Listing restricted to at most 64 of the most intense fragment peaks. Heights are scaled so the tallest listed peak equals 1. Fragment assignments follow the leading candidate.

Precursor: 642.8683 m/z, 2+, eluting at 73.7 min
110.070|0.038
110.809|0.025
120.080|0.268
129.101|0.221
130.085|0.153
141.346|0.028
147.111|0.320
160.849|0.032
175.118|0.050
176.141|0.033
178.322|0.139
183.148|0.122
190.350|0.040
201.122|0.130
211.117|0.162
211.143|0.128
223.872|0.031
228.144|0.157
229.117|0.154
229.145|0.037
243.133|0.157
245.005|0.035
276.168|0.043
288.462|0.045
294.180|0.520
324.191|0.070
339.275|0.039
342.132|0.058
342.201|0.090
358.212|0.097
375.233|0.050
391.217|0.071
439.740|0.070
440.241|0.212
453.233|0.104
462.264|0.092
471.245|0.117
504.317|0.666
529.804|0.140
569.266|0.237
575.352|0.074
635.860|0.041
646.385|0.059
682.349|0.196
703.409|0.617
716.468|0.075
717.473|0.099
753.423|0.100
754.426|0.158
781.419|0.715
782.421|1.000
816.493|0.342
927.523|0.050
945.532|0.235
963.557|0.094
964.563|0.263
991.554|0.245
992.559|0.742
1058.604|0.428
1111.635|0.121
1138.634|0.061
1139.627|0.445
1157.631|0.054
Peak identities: 120.080 is Imm-F | 129.101 is y1-H2O | 130.085 is y1-NH3 | 147.111 is y1 | 211.117 is b2-NH3 | 228.144 is b2 | 276.168 is y2-H2O | 294.180 is y2 | 358.212 is PLF internal | 391.217 is b7²⁺ | 439.740 is b8²⁺ | 504.317 is y4 | 569.266 is b5 | 682.349 is b6 | 716.468 is y6 | 753.423 is a7 | 781.419 is b7 | 963.557 is a9 | 991.554 is b9 | 1138.634 is b10
Best candidate: ARPEDLVPLFK [99%]
Calculated mass: 1283.7238 Da; Share of listed intensity explained: 39%; Cleavages seen: 7 of 10; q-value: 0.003; Observed mass: 1283.722 Da

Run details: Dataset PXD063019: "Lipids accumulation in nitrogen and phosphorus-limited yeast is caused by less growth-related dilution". The study covers Yarrowia lipolytica and Rhodotorula toruloides. Recorded for this sample: strain: IFO0880; material: cells; method: label-free data-dependent acquisition, Orbitrap Fusion Lumos. Digestion of the proteins employed trypsin. Spectra were acquired by HCD fragmentation.